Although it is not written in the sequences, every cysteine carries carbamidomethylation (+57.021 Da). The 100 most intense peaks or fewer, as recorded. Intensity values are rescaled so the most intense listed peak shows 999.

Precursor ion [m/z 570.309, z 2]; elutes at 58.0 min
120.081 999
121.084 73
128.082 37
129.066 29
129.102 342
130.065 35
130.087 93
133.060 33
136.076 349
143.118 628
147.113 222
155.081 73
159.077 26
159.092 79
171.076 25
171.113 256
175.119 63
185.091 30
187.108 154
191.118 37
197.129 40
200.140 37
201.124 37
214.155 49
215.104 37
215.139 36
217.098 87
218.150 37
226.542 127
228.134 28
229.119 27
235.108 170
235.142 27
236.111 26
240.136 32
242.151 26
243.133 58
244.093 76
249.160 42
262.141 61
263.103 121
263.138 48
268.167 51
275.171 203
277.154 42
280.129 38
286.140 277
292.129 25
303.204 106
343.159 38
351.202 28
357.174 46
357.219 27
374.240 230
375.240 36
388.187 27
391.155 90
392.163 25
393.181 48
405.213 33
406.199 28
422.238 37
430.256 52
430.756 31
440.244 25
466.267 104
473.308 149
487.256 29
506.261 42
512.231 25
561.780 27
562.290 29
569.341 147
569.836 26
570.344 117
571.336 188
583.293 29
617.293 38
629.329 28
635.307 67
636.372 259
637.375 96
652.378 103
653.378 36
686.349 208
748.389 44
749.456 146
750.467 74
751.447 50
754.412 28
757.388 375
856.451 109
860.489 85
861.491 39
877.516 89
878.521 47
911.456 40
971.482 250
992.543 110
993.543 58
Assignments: 147.113 y1 +K, 218.150 y2 +A, 275.171 y3 +G, 374.240 y4 +V, 473.308 y5 +V, 636.372 y6 +Y, 749.456 y7 +L, 877.516 y8 +Q, 992.543 y9 +D, 263.103 b2 +FD, 129.102 y1-H2O, 130.087 y1-NH3, 200.140 y2-H2O, 201.124 y2-NH3, 860.489 y8-NH3, 235.108 a2, 228.134 internal VGA, 357.174 internal DQL, 405.213 internal QLY, 120.081 immonium F, 136.076 immonium Y, 121.084 immonium F iso1, 236.111 a2 iso1, 375.240 y4 iso1, 637.375 y6 iso1, 861.491 y8-NH3 iso1, 878.521 y8 iso1, 993.543 y9 iso1
Match: FDQLYVVGAK (prob. 99%)
Molecular formula: C54H82N12O15
Monoisotopic mass: 1138.6023 Da
From protein: ATP synthase gamma chain (atpG, H9UB86)
Residues: 105-114
Organism: Fervidobacterium pennivorans
Termini: one end was not made by the enzyme
Stretches of unproven order: none

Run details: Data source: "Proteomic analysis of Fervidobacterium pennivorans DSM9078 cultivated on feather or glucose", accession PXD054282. Origin (species): Fervidobacterium pennivorans DSM 9078. Digest: trypsin. Data acquired on Orbitrap Exploris 480.